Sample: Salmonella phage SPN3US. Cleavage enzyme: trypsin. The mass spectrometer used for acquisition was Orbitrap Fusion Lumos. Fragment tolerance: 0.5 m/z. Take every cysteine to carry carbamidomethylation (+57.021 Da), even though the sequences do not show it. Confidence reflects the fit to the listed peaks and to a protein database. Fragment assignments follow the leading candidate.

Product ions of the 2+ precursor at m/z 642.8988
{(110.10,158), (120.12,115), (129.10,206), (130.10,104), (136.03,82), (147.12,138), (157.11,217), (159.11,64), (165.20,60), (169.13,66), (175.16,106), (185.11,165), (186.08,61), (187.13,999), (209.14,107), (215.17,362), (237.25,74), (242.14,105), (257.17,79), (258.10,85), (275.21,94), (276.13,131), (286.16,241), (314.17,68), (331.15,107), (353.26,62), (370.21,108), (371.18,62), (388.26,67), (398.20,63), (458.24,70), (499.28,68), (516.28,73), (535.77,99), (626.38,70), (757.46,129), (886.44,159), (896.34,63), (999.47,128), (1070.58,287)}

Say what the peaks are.
y1 +K (147.12), y2 +K (275.21), y3 +L (388.26), y4 +Q (516.28), y6 +LQ (757.46), y7 +E (886.44), y8 +L (999.47), y9 +A (1070.58), y9(2+) (535.77), b2 +TI (215.17), b3 +A (286.16), y1-18 (129.10), y2-18 (257.17), y3-18 (370.21), y4-17 (499.28), y5-18 (626.38), a2 (187.13), a3 or y2-17 (258.10)

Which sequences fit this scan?
TIALELQQLKK (high, 99%)

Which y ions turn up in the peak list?
y1, y2, y3, y4, y6, y7, y8 and y9.

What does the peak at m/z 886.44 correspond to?
The m/z 886.44 peak is y7, meaning the last 7 residues (ELQQLKK), charge 1+.

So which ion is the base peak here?
The annotation at m/z 187.13 is a2, which stands for the first 2 residues (TI), charge 1+, minus CO.